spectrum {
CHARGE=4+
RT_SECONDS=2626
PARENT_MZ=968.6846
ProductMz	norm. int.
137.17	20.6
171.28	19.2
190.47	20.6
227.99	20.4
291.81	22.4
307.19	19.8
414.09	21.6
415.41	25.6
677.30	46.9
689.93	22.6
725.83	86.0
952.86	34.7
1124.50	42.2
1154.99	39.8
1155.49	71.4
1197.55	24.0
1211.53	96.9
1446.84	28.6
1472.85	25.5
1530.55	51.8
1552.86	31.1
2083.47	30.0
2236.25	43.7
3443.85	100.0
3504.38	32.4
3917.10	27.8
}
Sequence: NDSEEEERERDEEQEPPPLLPPPGTGEEAGPGGGDR, low
Fragment annotation: 677.30 (y15²⁺) | 725.83 (y16²⁺) | 952.86 (b15²⁺) | 1154.99 (b19²⁺) | 1155.49 (b19²⁺+i) | 1211.53 (b20²⁺)

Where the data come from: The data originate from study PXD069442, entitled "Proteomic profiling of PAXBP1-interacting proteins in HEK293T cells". The sample was taken from Homo sapiens. The study maps the protein interaction network of the spliceosome assembly factor PAXBP1 in HEK293T cells to understand how it mediates spliceosome assembly and alternative splicing. The sample: strain: HEK293T; material: cells; extract: in-gel tryptic digest of gel slices. Proteolytic enzyme: trypsin. Acquired on Orbitrap Fusion with HCD.